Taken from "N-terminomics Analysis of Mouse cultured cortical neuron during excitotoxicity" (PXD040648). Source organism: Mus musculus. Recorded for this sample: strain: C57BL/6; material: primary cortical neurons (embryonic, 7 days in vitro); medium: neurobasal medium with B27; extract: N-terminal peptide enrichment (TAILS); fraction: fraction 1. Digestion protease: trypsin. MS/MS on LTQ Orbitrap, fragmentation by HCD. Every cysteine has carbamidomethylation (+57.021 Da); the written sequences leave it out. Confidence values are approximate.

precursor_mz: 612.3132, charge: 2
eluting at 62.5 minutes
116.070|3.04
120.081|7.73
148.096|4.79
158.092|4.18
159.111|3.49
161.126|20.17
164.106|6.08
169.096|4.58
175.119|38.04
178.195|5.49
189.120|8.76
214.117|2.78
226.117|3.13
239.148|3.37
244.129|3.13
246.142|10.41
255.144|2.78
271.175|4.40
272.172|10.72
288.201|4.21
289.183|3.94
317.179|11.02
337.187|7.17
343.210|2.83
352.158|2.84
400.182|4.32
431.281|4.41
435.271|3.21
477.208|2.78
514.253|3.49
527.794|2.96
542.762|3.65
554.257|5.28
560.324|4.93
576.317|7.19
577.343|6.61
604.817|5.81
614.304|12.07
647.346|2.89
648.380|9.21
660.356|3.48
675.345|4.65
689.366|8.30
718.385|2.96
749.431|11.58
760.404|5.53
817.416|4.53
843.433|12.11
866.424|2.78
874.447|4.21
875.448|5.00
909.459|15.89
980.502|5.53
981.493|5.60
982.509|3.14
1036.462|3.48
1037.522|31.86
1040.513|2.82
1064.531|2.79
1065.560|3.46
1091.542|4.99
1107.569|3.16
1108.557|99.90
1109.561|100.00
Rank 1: (me2)-SAGACTAAAFLR (fairly confident, 90%)
Chemical formula: C52H86N16O16S
Monoisotopic mass: 1222.6128 Da
Mass error: -0.8 ppm
Backbone bonds with an ion: 10 of 11
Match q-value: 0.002
Species: Mus musculus
Precursor neutral mass: 1222.612 Da
Order not shown by the fragments: none
Peak labels:
116.07	b1
120.08	immonium F
158.09	y1-NH3
159.11	a2
169.10	b2-H2O
175.12	y1
214.12	internal AAA
226.12	b3-H2O
244.13	b3
271.18	y2-NH3
288.20	y2
435.27	y3
560.32	y5-NH3
577.34	y5
648.38	y6
749.43	y7
909.46	y8
980.50	y9
1037.52	y10
1091.54	y11-NH3
1108.56	y11
1109.56	y11 isotope